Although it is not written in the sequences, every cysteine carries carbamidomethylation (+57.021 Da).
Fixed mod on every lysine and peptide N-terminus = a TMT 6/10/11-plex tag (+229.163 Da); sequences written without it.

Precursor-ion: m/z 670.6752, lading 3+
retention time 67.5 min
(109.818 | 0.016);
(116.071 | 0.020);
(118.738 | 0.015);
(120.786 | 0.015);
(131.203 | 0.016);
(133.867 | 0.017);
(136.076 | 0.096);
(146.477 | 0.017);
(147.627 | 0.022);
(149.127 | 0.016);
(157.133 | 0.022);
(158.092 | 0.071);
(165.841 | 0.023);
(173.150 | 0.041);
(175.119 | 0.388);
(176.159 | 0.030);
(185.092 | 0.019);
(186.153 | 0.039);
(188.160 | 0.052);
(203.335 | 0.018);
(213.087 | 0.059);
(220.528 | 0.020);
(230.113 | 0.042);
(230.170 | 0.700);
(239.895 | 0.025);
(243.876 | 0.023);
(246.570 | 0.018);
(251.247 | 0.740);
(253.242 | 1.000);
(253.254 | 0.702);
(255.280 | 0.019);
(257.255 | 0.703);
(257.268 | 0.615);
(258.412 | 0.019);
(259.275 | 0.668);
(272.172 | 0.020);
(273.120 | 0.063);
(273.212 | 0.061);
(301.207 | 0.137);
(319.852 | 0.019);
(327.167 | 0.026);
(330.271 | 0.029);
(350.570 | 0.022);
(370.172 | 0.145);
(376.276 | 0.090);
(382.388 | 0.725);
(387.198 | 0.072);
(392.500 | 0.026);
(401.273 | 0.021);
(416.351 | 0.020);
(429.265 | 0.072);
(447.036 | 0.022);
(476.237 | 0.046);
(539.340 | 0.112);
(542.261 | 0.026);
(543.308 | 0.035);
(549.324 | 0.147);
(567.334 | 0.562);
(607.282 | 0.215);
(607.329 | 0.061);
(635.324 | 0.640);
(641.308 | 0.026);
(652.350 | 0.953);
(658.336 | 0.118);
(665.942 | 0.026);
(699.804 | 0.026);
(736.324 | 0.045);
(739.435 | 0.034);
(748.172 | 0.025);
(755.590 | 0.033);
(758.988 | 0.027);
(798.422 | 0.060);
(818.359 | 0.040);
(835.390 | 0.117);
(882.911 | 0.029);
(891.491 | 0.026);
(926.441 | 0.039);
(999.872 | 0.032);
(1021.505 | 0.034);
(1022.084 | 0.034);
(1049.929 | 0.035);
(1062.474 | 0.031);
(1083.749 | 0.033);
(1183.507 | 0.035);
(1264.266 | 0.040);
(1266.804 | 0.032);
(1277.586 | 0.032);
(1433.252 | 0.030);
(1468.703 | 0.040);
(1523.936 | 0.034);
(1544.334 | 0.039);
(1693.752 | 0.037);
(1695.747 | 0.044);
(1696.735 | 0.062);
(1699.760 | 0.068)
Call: AQNDCKVEGYPDR
Match confidence: 90%
PTMs: only the fixed ones
Elemental formula: C79[13C]8H138N22[15N]2O28S
Mass error: -0.2 ppm
Share of listed intensity explained: 20%
Source protein: Solute f6 carrier family 35 member (AM593_05617, A0A3L5TRG3)
Protein's organism: Mytilus galloprovincialis
Stretches of unproven order: G9-Y10, P11-D12
Peak identities:
136.076	imm Y
158.092	y1-NH3
175.119	y1
230.170	intact tag
273.120	y2-NH3
273.212	a1
301.207	b1
370.172	y3-NH3
387.198	y3
401.273	a2
429.265	b2
543.308	b3
607.282	y5
641.308	b4-NH3
658.336	b4
736.324	y6
818.359	b5
835.390	y7

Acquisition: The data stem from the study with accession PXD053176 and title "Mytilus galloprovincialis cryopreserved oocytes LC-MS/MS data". This sample is of Mytilus galloprovincialis origin. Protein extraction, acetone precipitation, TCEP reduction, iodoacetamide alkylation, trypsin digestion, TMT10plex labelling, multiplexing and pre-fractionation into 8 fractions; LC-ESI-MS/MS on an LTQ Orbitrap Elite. Sample conditions: material: oocytes; multiplexed conditions: seawater control, DMSO 1.5 M, ethylene glycol 1.5 M, each cryoprotectant with flash freezing or monitored slow freezing; fraction: 2. Digestion: trypsin. Acquisition instrument: LTQ Orbitrap Elite.